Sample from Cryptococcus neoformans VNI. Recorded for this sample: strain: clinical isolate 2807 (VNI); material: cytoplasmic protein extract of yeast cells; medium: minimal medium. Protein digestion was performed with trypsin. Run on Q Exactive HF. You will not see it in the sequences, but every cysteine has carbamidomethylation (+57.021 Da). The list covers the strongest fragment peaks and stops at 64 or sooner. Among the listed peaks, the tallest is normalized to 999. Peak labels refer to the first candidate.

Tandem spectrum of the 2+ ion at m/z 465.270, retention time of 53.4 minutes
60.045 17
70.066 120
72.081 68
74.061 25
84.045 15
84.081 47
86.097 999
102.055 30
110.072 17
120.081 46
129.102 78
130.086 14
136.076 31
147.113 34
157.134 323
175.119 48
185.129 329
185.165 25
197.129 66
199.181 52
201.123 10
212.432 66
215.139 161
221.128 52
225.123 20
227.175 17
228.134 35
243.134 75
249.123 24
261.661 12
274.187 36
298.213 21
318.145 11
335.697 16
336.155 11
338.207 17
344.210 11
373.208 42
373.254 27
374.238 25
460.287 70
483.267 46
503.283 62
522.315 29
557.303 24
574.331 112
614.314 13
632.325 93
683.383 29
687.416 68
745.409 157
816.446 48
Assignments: 147.113: y1 +K, 374.238: y4 +GGL, 503.283: y5 +E, 632.325: y6 +E, 745.409: y7 +L, 373.208: y7²⁺, 816.446: y8 +A, 185.129: b2 +LA, 298.213: b3 +L, 129.102: y1-H2O, 130.086: y1-NH3, 614.314: y6-H2O, 157.134: a2, 215.139: LE-CO internal, 225.123: LE-H2O internal, 228.134: GGL internal, 243.134: LE internal, 84.045: imm. E-H2O, 84.081: imm. K-NH3, 86.097: imm. L/I, 102.055: imm. E
Ranking: {"LALEEGGLK": "confident, 99%"}
Elemental formula: C41H72N10O14
Taxon: Cryptococcus neoformans
Precursor neutral mass: 928.525 Da
Stretches of unproven order: G6-L8